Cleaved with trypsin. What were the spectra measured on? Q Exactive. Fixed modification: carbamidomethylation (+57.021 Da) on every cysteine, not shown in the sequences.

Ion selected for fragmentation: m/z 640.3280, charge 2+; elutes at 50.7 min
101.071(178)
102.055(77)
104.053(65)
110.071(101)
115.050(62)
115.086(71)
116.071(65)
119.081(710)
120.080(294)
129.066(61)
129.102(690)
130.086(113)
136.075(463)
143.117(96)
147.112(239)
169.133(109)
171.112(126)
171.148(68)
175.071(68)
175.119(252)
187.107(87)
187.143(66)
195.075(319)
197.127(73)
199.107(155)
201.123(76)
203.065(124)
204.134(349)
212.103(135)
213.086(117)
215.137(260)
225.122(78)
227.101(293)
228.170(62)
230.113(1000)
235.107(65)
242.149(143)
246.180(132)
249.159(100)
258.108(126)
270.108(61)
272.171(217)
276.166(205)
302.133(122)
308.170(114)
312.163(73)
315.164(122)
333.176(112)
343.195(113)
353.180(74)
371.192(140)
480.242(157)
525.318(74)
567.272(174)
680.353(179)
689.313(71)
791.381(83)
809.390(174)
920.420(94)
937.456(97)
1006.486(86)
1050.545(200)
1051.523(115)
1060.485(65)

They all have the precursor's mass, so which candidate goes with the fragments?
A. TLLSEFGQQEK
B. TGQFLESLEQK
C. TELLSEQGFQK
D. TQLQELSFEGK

D, TQLQELSFEGK.

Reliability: 0.99
Fragment assignments:
- 101.07: Q immonium
- 102.06: E immonium
- 120.08: F immonium
- 129.10: y1-H2O
- 130.09: y1-NH3
- 147.11: y1
- 187.11: y2-NH3
- 204.13: y2
- 212.10: b2-H2O
- 213.09: b2-NH3
- 230.11: b2
- 315.16: y3-H2O
- 333.18: y3
- 343.20: b3
- 353.18: internal LQE-H2O
- 371.19: internal LQE
- 480.24: y4
- 567.27: y5
- 680.35: y6
- 791.38: y7-H2O
- 809.39: y7
- 920.42: y8-NH3
- 937.46: y8
- 1050.55: y9